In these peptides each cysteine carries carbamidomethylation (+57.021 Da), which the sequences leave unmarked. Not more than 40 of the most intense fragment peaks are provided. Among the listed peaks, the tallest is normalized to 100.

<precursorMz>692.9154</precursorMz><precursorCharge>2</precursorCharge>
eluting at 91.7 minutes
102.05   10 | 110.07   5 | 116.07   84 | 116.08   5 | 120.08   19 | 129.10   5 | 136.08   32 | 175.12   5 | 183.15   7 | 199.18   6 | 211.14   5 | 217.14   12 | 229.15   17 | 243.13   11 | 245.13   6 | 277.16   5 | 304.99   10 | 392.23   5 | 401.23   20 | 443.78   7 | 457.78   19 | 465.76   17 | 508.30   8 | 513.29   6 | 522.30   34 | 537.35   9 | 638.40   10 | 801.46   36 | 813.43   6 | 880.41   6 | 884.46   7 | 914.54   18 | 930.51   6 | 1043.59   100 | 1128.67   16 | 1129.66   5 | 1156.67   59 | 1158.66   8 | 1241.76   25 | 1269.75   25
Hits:
1. GR(me)VPITYIELLP 80%
Peak identities:
116.07	y1
229.15	y2
537.35	b5
638.40	b6
801.46	b7
401.23	b7^2
914.54	b8
457.78	b8^2
1043.59	b9
522.30	b9^2
1156.67	b10
1269.75	b11
211.14	y2-H2O
392.23	b7-H2O^2
513.29	b9-H2O^2
1128.67	a10
1241.76	a11
243.13	internal IE
277.16	internal YI
102.05	imm E
136.08	imm Y

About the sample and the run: Proteins were digested with trypsin. Mass spectrometer: Q Exactive HF-X. Fragmentation method: HCD.